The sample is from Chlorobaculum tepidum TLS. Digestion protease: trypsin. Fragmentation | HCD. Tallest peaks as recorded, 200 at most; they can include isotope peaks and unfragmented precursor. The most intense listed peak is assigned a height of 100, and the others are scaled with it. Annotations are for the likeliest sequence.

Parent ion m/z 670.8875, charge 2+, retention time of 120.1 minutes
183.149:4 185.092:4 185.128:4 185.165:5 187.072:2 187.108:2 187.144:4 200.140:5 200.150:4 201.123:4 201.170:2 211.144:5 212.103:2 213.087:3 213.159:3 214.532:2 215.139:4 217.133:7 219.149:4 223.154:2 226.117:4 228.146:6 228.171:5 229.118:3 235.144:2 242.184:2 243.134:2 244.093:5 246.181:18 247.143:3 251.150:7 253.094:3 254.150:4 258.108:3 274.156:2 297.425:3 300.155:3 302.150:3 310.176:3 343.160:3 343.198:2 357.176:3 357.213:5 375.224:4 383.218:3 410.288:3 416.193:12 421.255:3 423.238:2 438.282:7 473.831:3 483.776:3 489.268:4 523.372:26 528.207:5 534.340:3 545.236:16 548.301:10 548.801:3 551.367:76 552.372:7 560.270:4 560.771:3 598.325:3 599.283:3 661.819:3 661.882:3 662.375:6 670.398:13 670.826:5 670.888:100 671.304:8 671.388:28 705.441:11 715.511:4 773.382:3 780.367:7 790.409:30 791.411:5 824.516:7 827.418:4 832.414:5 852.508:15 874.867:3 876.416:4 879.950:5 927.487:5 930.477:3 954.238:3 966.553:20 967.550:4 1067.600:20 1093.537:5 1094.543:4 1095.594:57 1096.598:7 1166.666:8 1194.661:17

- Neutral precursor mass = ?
  The m/z less the proton mass (1.00728), all multiplied by 2, is 1339.760 Da.

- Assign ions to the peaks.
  [(670.888, "parent²⁺"), (551.367, "b5"), (1095.594, "b10"), (790.409, "y7"), (671.388, "parent²⁺ M+1"), (523.372, "a5"), (966.553, "b9"), (1067.600, "a10"), (246.181, "y2"), (1194.661, "b11"), (545.236, "int(PGFNE)"), (852.508, "b8"), (416.193, "int(PGFN)"), (705.441, "b7"), (548.301, "b10²⁺"), (1166.666, "y11-H2O"), (824.516, "a8"), (552.372, "b5 M+1"), (1096.598, "b10 M+1"), (438.282, "b4"), (662.375, "parent-NH3²⁺"), (228.146, "b2"), (244.093, "int(NE)"), (228.171, "y2-H2O"), (211.144, "int(PL)"), (357.213, "y3-H2O"), (791.411, "y7 M+1"), (183.149, "int(PL-CO)"), (967.550, "b9 M+1"), (375.224, "y3"), (201.123, "int(EV-CO)"), (489.268, "y4"), (200.150, "a2"), (302.150, "int(PGF)"), (343.160, "int(NEV)"), (410.288, "a4"), (534.340, "b5-NH3"), (483.776, "b9²⁺"), (661.882, "parent-H2O²⁺"), (229.118, "int(EV)"), (421.255, "b4-NH3"), (773.382, "y7-NH3"), (548.801, "b10²⁺ M+1")]

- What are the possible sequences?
  RAPLIPGFNEVK - almost certain

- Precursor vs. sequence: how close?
  The expected m/z is 670.8879, making the error -0.6 ppm.

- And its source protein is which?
  Homoserine kinase (thrB, Q8KAW7), residues 244 to 255.

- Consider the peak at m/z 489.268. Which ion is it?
  m/z 489.268 is due to y4, that is, the last 4 residues (NEVK), charge 1+.